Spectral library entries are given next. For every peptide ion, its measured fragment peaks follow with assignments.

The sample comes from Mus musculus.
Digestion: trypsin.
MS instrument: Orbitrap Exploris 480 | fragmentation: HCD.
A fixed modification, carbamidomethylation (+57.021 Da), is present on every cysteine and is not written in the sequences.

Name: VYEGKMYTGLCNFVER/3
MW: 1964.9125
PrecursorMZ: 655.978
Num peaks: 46
157.135 101
161.237 73
175.119 339 y1
186.125 212 int GK
228.345 136
235.144 918 a2
263.141 287 b2
265.119 93 int YT
277.144 74
293.112 88 int YE
294.302 69
297.156 90
304.163 268 y2
403.230 236 y3
428.198 89
446.209 108 int EGKM
549.280 80
550.301 292 y4
591.262 82
593.249 84
594.295 82
609.275 107
620.285 116
638.303 83
664.338 687 y5
666.353 90
692.304 91
708.342 123 b6
725.849 92
787.876 94 y13^2+
788.373 131 y13^2+ 13C
824.371 999 y6
834.882 125
843.393 157 y14-18^2+
852.405 283 y14^2+
930.402 81
933.924 176 y15^2+
937.438 153 y7
994.473 681 y8
1011.484 92
1029.475 210 b9
1095.520 579 y9
1097.513 127
1142.537 88 b10
1258.592 532 y10
1389.623 323 y11
Confidence in the match: confident

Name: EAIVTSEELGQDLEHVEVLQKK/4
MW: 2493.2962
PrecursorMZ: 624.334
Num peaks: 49
173.093 109 a2
173.130 78
175.119 91
183.076 112 b2-18
185.164 152
186.125 116
189.088 140 int TS
201.087 138 b2
205.509 82
228.337 160
229.118 89 int DL
296.163 83 b3-18
298.141 167
314.176 110 b3
318.131 103 int TSE
496.275 159 b5-18
517.349 134
555.319 121 y9^2+
603.359 91 y10-17^2+
618.293 115
619.308 101
651.363 117
657.320 118
669.378 229 y11^2+
682.692 89
686.316 109
712.333 100
712.833 240
721.344 272
721.856 96
722.392 114
724.893 209 y12-17^2+
730.367 105 b7
733.396 104 y12^2+
733.899 122 y12^2+ 13C
744.462 119 y6
748.098 100
753.397 109 y13-17^2+
761.917 999 y13^2+
777.885 251
779.380 97
802.447 120
809.452 180 y14-18^2+
818.454 418 y14^2+
843.546 128 y7
882.989 184 y15^2+
938.477 240 y16-18^2+
980.587 152 y8
2338.649 89
Confidence in the match: confident